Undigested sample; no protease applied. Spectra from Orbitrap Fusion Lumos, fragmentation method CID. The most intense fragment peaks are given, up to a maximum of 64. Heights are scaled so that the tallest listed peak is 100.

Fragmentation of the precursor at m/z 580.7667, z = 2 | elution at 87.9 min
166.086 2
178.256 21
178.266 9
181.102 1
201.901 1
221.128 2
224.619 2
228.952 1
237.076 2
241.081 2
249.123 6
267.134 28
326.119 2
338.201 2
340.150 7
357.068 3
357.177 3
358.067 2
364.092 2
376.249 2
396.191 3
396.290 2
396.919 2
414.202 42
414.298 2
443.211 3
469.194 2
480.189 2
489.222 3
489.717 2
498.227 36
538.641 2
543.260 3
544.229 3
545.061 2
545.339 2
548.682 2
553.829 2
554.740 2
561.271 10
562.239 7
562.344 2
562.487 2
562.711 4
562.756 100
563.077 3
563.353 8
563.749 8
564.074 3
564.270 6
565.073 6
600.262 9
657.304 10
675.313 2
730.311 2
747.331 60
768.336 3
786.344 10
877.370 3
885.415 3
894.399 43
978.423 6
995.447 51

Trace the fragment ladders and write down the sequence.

With m/z 580.7667 and charge 2+, the precursor has a neutral mass of 1159.519 Da.

Reading from the C-terminal end, the y series starts at water plus a proton (19.018):
y1 166.086: +147.068 = F
y2 267.134: +101.048 = T
y3 414.202: +147.068 = F
y4 561.271: +147.069 = F
y5 675.313: +114.042 = N
The last y ion falls 485.21 short of MH+, which corresponds to a gap (residues unknown)

b series, N-terminal residue first, counted from a proton (1.007):
b? 357.177: +356.170 = a gap (residues unknown)
b? 600.262: +243.085 = possibly D + Q, or E + N, or G + W (order not shown)
b? 747.331: +147.069 = F
b? 894.399: +147.068 = F
b? 995.447: +101.048 = T
From the last b ion to the whole peptide (MH+ - H2O): 147.07 = F

The complement of y 675.313 lies 129.04 from b 357.177: E

These steps get as far as (356.170 Da)ENFFTF, leaving the gaps open.

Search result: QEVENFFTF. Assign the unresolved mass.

QEV accounts for the 356.170 gap (calc. 356.170).
Whole peptide: calculated 1159.519 Da, measured 1159.519.

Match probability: 99%
Fragment annotation:
mz,ion
166.086,y1
267.134,y2
414.202,y3
561.271,y4
675.313,y5
357.177,b3
600.262,b5
747.331,b6
894.399,b7
995.447,b8
249.123,y2-H2O
396.191,y3-H2O
543.260,y4-H2O
657.304,y5-H2O
786.344,y6-H2O
885.415,y7-H2O
241.081,b2-NH3
340.150,b3-NH3
469.194,b4-NH3
730.311,b6-NH3
877.370,b7-NH3
978.423,b8-NH3